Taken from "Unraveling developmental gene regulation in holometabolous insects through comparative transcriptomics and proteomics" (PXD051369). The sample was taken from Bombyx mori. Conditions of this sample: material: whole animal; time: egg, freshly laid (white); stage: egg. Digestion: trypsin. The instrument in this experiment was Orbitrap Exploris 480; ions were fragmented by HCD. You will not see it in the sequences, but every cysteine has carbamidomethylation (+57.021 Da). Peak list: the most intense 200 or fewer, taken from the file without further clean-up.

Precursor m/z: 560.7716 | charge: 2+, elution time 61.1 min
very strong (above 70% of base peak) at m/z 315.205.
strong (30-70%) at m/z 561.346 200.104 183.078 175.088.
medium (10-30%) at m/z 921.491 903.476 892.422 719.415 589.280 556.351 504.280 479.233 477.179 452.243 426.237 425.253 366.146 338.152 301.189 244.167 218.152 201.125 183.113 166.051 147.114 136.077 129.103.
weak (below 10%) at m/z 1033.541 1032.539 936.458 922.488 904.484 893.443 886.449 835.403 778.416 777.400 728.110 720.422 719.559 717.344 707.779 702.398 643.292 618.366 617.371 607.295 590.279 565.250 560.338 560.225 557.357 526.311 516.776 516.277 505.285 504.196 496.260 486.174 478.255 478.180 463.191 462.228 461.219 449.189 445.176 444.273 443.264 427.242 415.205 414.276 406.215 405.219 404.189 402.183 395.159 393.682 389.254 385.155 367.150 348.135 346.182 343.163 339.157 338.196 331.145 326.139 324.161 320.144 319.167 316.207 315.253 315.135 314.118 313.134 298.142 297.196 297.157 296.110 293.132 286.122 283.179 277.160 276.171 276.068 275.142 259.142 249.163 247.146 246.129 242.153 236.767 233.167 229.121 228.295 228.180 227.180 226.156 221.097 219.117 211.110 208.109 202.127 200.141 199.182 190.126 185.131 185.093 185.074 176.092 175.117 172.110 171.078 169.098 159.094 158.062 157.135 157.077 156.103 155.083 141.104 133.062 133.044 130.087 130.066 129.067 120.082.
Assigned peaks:
- 175.117: y1 +R
- 276.171: y2 +T
- 389.254: y3 +I
- 504.280: y4 +D
- 617.371: y5 +L
- 777.400: y6 +C
- 892.422: y7 +D
- 496.260: y8^2 +V
- 229.121: b2 +EV
- 259.142: y2-NH3
- 211.110: b2-H2O
- 326.139: b3-H2O
- 486.174: b4-H2O
- 201.125: a2
- 133.044: imm(C(cam))
- 202.127: a2 iso1
- 505.285: y4 iso1
Possible sequences: {"EVDCLDITR": 0.90}
Mods: only the fixed ones
Formula: C45H77N13O18S
Monoisotopic mass: 1119.5230 Da
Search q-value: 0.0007
Observed mass: 1119.529 Da
Order not shown by the fragments: none